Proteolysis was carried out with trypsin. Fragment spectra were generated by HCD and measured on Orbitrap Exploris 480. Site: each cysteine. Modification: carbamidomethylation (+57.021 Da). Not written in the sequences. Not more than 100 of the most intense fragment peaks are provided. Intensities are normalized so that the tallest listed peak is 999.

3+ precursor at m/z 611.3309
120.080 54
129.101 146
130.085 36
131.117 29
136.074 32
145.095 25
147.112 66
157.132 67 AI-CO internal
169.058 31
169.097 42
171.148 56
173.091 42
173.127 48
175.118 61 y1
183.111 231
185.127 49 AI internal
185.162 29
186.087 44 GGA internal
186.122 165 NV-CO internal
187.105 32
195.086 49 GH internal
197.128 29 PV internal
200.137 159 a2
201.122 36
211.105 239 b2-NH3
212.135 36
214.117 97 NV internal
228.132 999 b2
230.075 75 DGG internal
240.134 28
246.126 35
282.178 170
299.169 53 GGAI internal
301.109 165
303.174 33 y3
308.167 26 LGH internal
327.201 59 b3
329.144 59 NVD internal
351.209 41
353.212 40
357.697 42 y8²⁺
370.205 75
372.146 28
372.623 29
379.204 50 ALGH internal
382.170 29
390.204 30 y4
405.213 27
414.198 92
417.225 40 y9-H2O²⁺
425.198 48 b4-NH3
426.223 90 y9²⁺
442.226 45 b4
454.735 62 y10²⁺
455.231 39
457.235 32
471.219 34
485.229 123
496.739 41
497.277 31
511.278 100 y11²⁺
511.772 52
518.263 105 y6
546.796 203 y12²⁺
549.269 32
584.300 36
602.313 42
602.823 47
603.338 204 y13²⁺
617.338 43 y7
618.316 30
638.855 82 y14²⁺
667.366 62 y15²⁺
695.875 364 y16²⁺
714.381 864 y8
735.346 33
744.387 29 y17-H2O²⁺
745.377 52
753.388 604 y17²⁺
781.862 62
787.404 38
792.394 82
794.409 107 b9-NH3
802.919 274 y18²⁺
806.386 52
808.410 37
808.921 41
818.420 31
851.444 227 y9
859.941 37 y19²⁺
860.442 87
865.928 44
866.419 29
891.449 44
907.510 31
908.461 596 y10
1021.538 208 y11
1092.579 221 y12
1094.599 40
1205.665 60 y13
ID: LNVDGGAIALGHPVGASGAR
Match confidence: 99%
PTMs: none | Calculated mass: 1830.9700 Da | Cleavages seen: 17 of 19 | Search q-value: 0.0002 | Observed mass: 1830.971 Da | Order taken from the database: G15-A16, G18-A19